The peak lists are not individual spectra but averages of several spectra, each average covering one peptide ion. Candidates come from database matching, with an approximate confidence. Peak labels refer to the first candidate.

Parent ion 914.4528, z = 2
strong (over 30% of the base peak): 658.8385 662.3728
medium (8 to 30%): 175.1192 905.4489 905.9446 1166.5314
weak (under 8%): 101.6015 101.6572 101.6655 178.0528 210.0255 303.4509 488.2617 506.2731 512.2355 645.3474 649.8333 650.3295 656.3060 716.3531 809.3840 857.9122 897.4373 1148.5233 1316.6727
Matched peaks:
  175.1192 y1
  488.2617 PAYR internal
  512.2355 b5
  645.3474 y5-17
  649.8333 y11-18^2+
  650.3295 y11-17^2+
  658.8385 y11^2+
  662.3728 y5
  716.3531 y12^2+
  809.3840 y14^2+
  857.9122 y15^2+
  905.4489 prec-18^2+
  905.9446 prec-17^2+
  1148.5233 b11-18
  1166.5314 b11
  1316.6727 y11
Candidate peptides:
1. LPGEDPSQLNDPAYRR (prob. 90%)
Mods: none | Calculated mass: 1826.8911 Da | Explained intensity: 90% | Bond coverage: 6 of 15

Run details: The sample was prepared from Escherichia coli. Ion dissociation was performed by HCD.